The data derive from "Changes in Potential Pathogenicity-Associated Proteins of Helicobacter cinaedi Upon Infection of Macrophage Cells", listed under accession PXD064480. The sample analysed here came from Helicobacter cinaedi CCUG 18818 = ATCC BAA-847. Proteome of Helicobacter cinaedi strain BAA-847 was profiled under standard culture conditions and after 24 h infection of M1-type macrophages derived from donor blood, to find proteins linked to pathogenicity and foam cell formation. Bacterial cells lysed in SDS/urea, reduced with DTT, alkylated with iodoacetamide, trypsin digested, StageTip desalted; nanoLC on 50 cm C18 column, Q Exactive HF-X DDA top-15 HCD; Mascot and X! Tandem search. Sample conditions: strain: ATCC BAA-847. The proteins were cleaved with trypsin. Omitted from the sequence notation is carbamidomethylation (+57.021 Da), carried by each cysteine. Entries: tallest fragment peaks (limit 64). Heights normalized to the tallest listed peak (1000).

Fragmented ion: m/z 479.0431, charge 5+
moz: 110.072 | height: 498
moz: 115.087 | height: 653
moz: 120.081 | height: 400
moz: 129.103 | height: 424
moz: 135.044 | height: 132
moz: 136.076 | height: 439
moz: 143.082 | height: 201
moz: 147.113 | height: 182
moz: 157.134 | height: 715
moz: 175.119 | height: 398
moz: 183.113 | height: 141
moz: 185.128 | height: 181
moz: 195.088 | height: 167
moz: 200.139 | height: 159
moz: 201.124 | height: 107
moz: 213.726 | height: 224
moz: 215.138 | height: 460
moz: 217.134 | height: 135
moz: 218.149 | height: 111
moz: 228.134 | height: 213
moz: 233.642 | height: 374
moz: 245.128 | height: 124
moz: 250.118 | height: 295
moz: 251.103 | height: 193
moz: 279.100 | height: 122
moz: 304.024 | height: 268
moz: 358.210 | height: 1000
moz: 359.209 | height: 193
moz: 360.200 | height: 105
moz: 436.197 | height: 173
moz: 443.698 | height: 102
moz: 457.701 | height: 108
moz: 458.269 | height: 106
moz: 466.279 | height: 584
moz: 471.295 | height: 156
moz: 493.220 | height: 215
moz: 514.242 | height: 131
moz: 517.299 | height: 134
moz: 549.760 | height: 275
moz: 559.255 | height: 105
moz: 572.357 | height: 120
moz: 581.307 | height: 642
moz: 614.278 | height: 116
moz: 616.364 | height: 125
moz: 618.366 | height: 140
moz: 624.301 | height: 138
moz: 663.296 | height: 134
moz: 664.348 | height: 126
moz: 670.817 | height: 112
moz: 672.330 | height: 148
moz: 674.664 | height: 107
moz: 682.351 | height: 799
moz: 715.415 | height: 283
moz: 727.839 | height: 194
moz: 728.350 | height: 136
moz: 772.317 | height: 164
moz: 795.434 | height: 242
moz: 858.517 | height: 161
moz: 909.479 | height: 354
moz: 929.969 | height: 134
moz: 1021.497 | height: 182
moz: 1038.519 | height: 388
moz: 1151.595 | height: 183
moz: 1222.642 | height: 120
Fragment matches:
y1 +R: 175.119
y3 +YK: 466.279
y3++: 233.642
y4 +D: 581.307
y5 +T: 682.351
y6 +L: 795.434
y7 +N: 909.479
y8 +E: 1038.519
y9 +I: 1151.595
y10 +A: 1222.642
y16++: 929.969
y17+++ +Y: 674.664
b2 +AA: 143.082
y5-H2O: 664.348
y8-NH3: 1021.497
a2: 115.087
int AL-CO: 157.134
int AL: 185.128
int GH: 195.088
int LN-CO: 200.139
int LT: 215.138
int LN: 228.134
int DY-CO: 251.103
int DY: 279.100
imm(H): 110.072
imm(F): 120.081
imm(Y): 136.076
Ranking:
1) AALNYGHTFGHAIENLTDYKR, probability 0.99
Calculated monoisotopic mass: 2390.1767 Da
Mass error: +1.0 ppm
Matched intensity: 57%
Source protein: 3-dehydroquinate synthase (aroB, A0AAI8MP53)
Location: 229-249
Protein's organism: Helicobacter cinaedi
Neutral mass: 2390.179 Da
Order not shown by the fragments: L3-N4, G6-H11, Y19-K20